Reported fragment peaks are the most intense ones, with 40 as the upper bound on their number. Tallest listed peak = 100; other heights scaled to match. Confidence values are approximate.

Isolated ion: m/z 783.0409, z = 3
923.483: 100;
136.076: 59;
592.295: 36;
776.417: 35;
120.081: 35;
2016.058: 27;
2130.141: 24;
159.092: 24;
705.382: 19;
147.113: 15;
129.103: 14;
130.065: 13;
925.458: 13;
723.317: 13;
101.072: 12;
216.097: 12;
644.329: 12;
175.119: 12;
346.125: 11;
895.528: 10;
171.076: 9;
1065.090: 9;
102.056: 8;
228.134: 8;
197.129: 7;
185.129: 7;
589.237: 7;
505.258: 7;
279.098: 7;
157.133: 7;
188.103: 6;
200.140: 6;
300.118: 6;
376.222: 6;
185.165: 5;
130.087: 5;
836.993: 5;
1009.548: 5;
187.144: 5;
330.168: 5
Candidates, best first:
- TSEEYLIGSGC[Carbamidomethyl]NIFALSETQK (90%)
Error: -1.7 ppm
Matched intensity: 68%
Cleavages seen: 8 of 20
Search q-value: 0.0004
Taxon: Trypanosoma brucei
Stretches of unproven order: T1-L6, I7-I13, T19-Q20
Fragment assignments: 147.113 y1, 376.222 y3, 505.258 y4, 592.295 y5, 705.382 y6, 776.417 y7, 923.483 y8, 723.317 b6, 129.103 y1-H2O, 130.087 y1-NH3, 171.076 b2-H2O, 300.118 b3-H2O, 157.133 AL-CO internal, 185.129 AL internal, 200.140 NI-CO internal, 228.134 NI internal, 330.168 LSE internal, 346.125 SEE internal, 101.072 Q immonium, 102.056 E immonium, 120.081 F immonium, 136.076 Y immonium

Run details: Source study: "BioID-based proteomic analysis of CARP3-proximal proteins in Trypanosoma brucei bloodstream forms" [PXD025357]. Species: Trypanosoma brucei. Recorded for this sample: material: cells; time: bloodstream form. Digestion protease: trypsin. Acquisition was done on Q Exactive. Processing: isotope clusters collapsed and converted to charge 1; other peaks left as measured.